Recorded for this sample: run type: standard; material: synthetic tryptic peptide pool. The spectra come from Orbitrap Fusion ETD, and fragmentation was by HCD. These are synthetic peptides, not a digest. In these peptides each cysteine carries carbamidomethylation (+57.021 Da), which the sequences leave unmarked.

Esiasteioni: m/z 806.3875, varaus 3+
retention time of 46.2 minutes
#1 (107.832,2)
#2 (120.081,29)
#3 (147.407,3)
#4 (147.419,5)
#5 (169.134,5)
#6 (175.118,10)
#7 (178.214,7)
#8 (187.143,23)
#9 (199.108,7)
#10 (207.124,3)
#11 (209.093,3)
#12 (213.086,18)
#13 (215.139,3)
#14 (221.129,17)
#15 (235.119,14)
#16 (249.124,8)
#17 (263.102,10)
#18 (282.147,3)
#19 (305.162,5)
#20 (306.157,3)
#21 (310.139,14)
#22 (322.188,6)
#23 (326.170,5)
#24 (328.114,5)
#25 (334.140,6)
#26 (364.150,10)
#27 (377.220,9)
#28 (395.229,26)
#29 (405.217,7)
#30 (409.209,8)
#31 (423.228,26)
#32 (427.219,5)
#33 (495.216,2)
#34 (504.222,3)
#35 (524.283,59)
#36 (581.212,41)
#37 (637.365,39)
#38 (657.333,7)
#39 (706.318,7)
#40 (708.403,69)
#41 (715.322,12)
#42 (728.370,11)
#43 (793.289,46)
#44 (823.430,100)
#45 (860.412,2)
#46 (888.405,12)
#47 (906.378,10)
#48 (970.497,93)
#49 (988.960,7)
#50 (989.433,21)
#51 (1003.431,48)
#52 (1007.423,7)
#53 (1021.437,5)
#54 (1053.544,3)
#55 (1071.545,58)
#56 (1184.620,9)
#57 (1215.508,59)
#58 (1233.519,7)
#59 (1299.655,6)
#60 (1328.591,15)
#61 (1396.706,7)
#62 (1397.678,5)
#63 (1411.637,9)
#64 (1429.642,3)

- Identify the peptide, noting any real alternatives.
  1. EPTIPHACDPDLTFDAITTFR (prob. 99%)

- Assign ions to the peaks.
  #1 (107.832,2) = ?
#2 (120.081,29) = imm. F
#3 (147.407,3) = ?
#4 (147.419,5) = ?
#5 (169.134,5) = ?
#6 (175.118,10) = y1
#7 (178.214,7) = ?
#8 (187.143,23) = int. TI-CO
#9 (199.108,7) = a2
#10 (207.124,3) = int. PH-CO
#11 (209.093,3) = b2-H2O
#12 (213.086,18) = int. DP
#13 (215.139,3) = int. TI
#14 (221.129,17) = int. TF-CO
#15 (235.119,14) = int. PH
#16 (249.124,8) = int. TF
#17 (263.102,10) = int. FD
#18 (282.147,3) = ?
#19 (305.162,5) = y2-NH3
#20 (306.157,3) = int. PHA
#21 (310.139,14) = b3-H2O
#22 (322.188,6) = y2
#23 (326.170,5) = int. PDL
#24 (328.114,5) = int. DPD
#25 (334.140,6) = int. FDA
#26 (364.150,10) = int. TFD
#27 (377.220,9) = ?
#28 (395.229,26) = ?
#29 (405.217,7) = y3-H2O
#30 (409.209,8) = ?
#31 (423.228,26) = ?
#32 (427.219,5) = int. PDLT
#33 (495.216,2) = ?
#34 (504.222,3) = ?
#35 (524.283,59) = y4
#36 (581.212,41) = int. PHACD
#37 (637.365,39) = y5
#38 (657.333,7) = b6-H2O
#39 (706.318,7) = ?
#40 (708.403,69) = y6
#41 (715.322,12) = b13-H2O²⁺
#42 (728.370,11) = b7-H2O
#43 (793.289,46) = ?
#44 (823.430,100) = y7
#45 (860.412,2) = ?
#46 (888.405,12) = b8-H2O
#47 (906.378,10) = ?
#48 (970.497,93) = y8
#49 (988.960,7) = y17²⁺
#50 (989.433,21) = ?
#51 (1003.431,48) = b9-H2O
#52 (1007.423,7) = ?
#53 (1021.437,5) = b9
#54 (1053.544,3) = y9-H2O
#55 (1071.545,58) = y9
#56 (1184.620,9) = y10
#57 (1215.508,59) = b11-H2O
#58 (1233.519,7) = b11
#59 (1299.655,6) = y11
#60 (1328.591,15) = b12-H2O
#61 (1396.706,7) = y12
#62 (1397.678,5) = ?
#63 (1411.637,9) = ?
#64 (1429.642,3) = b13-H2O